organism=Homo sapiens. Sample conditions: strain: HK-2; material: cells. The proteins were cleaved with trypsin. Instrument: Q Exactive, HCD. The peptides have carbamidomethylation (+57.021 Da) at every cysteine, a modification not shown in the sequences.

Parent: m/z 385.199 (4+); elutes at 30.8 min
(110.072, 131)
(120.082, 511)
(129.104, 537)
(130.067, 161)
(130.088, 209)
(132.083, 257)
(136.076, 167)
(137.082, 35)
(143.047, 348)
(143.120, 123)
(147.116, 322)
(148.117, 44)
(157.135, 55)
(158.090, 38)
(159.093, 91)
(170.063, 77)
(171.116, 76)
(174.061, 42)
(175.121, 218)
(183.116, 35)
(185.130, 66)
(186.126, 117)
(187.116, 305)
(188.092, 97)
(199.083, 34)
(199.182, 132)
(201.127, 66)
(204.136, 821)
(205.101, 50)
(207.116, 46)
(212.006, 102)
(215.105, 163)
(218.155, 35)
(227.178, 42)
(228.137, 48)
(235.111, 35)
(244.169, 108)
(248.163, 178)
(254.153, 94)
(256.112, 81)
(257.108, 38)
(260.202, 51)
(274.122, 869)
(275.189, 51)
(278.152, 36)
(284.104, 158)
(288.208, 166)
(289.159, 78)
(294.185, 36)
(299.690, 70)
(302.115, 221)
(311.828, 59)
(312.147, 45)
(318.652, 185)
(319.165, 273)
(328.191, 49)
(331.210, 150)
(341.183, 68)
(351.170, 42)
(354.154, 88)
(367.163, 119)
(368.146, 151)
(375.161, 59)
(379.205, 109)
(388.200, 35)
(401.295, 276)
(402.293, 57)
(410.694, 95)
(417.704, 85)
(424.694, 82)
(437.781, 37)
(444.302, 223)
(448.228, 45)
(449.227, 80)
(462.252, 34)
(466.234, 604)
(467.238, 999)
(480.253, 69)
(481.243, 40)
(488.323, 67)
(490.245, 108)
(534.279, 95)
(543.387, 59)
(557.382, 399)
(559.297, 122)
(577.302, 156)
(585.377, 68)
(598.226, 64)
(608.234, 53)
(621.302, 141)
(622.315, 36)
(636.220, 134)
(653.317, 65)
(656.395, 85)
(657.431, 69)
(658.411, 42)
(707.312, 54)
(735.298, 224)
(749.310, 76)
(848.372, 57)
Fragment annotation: 110.072 [imm H] | 129.104 [y1-H2O+] | 130.088 [y1-NH3+] | 147.116 [y1+] | 215.105 [b2+] | 248.163 [y2+] | 289.159 [y5++] | 368.146 [b6++] | 379.205 [y3+] | 424.694 [b7++] | 462.252 [y8-NH3++] | 480.253 [y4+] | 481.243 [b8++] | 559.297 [y5-H2O+] | 577.302 [y5+] | 598.226 [b5+] | 653.317 [y11-H2O++] | 735.298 [b6+] | 848.372 [b7+]
Match: VDDHMHLIPTMTK (confidence 90%)
Modified residues: none; Theoretical neutral mass: 1536.7429 Da; Explained intensity: 20%; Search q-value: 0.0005; From protein: Protein FAM136A (FAM136A, Q96C01); Protein positions: 115-127; Protein's organism: Homo sapiens; Precursor neutral mass: 1536.767 Da; Specificity: one end was not made by the enzyme; Order not fixed by the main ion series: V1-D2, D3-M5